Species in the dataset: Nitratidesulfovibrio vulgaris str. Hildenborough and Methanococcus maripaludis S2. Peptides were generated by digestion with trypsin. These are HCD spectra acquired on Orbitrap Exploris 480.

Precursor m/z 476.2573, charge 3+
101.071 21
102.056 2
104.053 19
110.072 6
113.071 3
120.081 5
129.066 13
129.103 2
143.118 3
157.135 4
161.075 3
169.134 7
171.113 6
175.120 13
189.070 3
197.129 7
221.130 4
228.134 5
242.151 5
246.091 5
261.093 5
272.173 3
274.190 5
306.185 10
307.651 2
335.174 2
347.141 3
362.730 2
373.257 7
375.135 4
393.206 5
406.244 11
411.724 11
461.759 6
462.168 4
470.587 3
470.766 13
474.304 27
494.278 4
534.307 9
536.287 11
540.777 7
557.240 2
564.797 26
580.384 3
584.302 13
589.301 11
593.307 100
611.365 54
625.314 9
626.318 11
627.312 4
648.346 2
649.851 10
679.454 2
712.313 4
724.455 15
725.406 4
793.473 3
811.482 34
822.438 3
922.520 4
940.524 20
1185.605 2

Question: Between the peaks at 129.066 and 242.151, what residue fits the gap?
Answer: The residue mass of leucine or isoleucine (L/I) is 113.084, which matches the gap of 113.085.

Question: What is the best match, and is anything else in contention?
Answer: GALGGMESIHTVVR
Probability correct: 0.99
Competing matches: none

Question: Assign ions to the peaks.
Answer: 101.071: a2 | 102.056: imm. E | 104.053: imm. M | 110.072: imm. H | 129.066: b2 | 143.118: internal LG-CO | 161.075: internal GM-CO | 171.113: internal LG | 175.120: y1 | 189.070: internal GM | 228.134: internal LGG | 242.151: b3 | 246.091: internal GGM | 261.093: internal ME | 274.190: y2 | 306.185: y5++ | 362.730: y6++ | 373.257: y3 | 375.135: internal GGME | 406.244: y7++ | 461.759: y8-H2O++ | 470.766: y8++ | 474.304: y4 | 536.287: y9++ | 564.797: y10++ | 584.302: y11-H2O++ | 593.307: y11++ | 611.365: y5 | 649.851: y12++ | 724.455: y6 | 793.473: y7-H2O | 811.482: y7 | 922.520: y8-H2O | 940.524: y8 | 1185.605: y11

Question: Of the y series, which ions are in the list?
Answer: y1, y2, y3, y4, y5, y6, y7, y8, y9, y10, y11 and y12.